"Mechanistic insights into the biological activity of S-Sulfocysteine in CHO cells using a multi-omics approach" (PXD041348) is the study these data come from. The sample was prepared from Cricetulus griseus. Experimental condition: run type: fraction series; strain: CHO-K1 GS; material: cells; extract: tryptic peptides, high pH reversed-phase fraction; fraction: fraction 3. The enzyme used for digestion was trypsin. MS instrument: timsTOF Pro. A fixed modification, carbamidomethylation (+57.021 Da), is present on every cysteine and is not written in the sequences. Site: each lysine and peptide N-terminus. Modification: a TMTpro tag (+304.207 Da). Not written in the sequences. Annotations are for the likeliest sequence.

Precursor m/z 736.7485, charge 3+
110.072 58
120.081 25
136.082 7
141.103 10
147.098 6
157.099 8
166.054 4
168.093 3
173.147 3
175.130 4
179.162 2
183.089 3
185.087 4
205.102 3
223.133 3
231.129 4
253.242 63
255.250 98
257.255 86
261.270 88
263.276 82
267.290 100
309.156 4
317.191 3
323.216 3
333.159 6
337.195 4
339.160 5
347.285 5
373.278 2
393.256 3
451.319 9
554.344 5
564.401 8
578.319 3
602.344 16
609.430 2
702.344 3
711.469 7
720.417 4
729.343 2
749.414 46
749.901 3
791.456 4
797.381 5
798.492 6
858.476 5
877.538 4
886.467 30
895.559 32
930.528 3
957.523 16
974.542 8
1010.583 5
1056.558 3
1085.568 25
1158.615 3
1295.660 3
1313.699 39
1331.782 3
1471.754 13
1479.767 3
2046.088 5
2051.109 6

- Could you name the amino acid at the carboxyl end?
  K = lysine.

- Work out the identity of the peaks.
  451.319 (y1); 564.401 (y2); 711.469 (y3); 798.492 (y4); 895.559 (y5); 1010.583 (y6); 602.344 (b3); 749.414 (b4); 886.467 (b5); 957.523 (b6); 1085.568 (b7); 1313.699 (b9); 877.538 (y5-H2O); 1295.660 (b9-H2O); 1479.767 (b11-H2O); 858.476 (a5); 110.072 (immonium H); 120.081 (immonium F)

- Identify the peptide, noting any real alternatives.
  PAEFHAQLDPSFIK (99%)

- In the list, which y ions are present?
  y1, y2, y3, y4, y5 and y6.